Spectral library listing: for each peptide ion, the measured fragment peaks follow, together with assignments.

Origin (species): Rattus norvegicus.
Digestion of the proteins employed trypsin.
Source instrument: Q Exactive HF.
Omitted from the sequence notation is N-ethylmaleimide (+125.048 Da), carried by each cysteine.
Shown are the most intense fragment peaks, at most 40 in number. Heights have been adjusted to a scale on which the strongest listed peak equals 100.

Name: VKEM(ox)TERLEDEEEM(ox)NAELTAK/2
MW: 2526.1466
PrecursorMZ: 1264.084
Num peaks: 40
218.150 4 y2
319.198 13 y3
432.282 13 y4
561.322 6 y5
632.359 4 y6
746.404 4 y7
983.914 4 b16²⁺
984.428 4
1016.449 6
1022.476 3 y9
1048.446 5 b17²⁺
1072.975 3
1073.492 4
1104.984 4 b18²⁺
1114.497 3
1123.496 3
1124.012 5
1132.568 4 b9
1150.022 3
1155.508 3 b19²⁺
1159.021 3
1183.588 10 b10-CH4SO
1191.071 5
1191.553 7
1200.088 44
1201.557 9
1214.551 3 y20²⁺
1216.568 6 y11-CH4SO
1223.086 10
1223.574 18
1232.072 100 precursor-CH4SO²⁺
1247.599 13 b10
1255.075 5 precursor-H2O²⁺
1255.577 10 precursor-NH3²⁺
1256.560 5
1280.558 8 y11
1505.662 3 b12
1570.707 3
1634.715 3 b13
2031.882 4 b17-CH4SO
Probability: 0.99

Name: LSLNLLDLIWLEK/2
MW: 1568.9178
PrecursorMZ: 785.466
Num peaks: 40
136.075 15
147.112 24 y1
173.128 54 a2
183.113 26 b2-H2O
200.139 26 int(LN-CO)
201.123 61 b2
228.134 64 int(LN)
258.144 24 y2-H2O
269.186 11
276.155 31 y2
296.196 43 b3-H2O
300.171 20 int(IW)
315.166 35 int(SLN)
341.218 29 int(LNL)
342.202 37 int(LLD)
383.229 17
389.238 38 y3
409.282 13
410.234 16
411.221 18 b4-NH3
413.253 13 int(LIW)
428.250 35 b4
455.285 21 int(LLDL)
496.312 26
524.307 21 b5-NH3
528.279 21 int(DLIW)
541.334 19 b5
575.318 100 y4
634.338 24
641.365 21
682.413 11
688.402 28 y5
733.404 11
754.450 14
801.486 25 y6
916.513 78 y7
1011.496 14
1029.596 85 y8
1142.680 37 y9
1256.724 33 y10
Probability: 0.99

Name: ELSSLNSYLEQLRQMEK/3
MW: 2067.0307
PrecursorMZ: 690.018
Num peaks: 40
147.076 10
147.112 17 y1
157.060 9
159.091 12
173.128 19 int(LS-CO)
175.118 8
197.128 42
201.123 17 int(LS)
202.082 8 int(NS)
215.138 100 a2
225.123 22 b2-H2O
228.134 8 int(LN)
243.133 18 b2
254.149 8
258.144 11 y2-H2O
270.144 11
276.155 9 y2
312.154 17 b3-H2O
363.165 23
365.142 11 int(NSY)
381.176 23
399.184 9 b4-H2O
587.817 13 y9²⁺
669.347 18 y10²⁺
712.862 38 y11²⁺
761.374 25 y12-NH3²⁺
769.883 65 y12²⁺
804.438 14 y6
817.912 9 y13-NH3²⁺
826.425 20 y13²⁺
869.941 19 y14²⁺
904.457 7 y15-H2O²⁺
904.945 9 y15-NH3²⁺
913.457 40 y15²⁺
932.492 19 y7
1061.538 28 y8
1063.532 9
1174.625 28 y9
1337.688 14 y10
1424.723 10 y11
Probability: 0.99

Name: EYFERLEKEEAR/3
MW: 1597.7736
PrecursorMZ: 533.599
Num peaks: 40
120.081 56 imm(F)
129.066 23
129.102 100
130.086 16
136.075 50 imm(Y)
143.118 51
147.112 27
155.081 16
157.133 18
169.133 14
171.112 20
175.119 39 y1
185.128 11
200.102 13
203.065 23
215.139 11
226.155 24
228.134 22
231.116 17
246.156 24 y2
247.107 26
254.150 12
257.124 12
258.145 13
265.117 22 a2
274.102 19
425.232 22
504.239 21 y4
515.786 14 y8²⁺
527.595 23 precursor-H2O³⁺
537.806 44
580.303 21 y9²⁺
587.343 17
614.312 17
653.840 50 y10²⁺
679.335 17
849.455 33
880.491 14
895.416 24
1074.602 29
Probability: 0.99